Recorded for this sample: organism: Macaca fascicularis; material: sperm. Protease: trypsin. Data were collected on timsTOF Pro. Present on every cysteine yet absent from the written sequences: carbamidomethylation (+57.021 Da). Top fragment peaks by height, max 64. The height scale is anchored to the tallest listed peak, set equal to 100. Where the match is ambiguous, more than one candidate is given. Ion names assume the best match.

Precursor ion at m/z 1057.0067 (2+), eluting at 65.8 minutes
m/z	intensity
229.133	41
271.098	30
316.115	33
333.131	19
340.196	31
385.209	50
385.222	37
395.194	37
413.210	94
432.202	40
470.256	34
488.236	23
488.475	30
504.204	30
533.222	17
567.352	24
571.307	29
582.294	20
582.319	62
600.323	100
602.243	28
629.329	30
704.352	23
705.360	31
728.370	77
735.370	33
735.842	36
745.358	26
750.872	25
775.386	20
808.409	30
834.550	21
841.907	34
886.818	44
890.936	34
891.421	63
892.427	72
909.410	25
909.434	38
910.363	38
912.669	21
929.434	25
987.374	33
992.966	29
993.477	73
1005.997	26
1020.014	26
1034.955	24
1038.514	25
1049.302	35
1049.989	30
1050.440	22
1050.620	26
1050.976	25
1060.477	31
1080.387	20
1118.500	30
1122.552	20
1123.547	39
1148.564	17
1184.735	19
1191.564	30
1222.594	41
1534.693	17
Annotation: 333.131 y_3 | 432.202 y_4 | 1222.594 y_12 | 413.210 b_6 | 728.370 b_9 | 891.421 b_10 | 316.115 y_3-NH3 | 395.194 b_6-H2O | 892.427 b_10 isotope
Plausible peptides: {"AGGAGVPAFYTPTGYGTLVQEG": "60%"}
Measured neutral mass: 2111.999 Da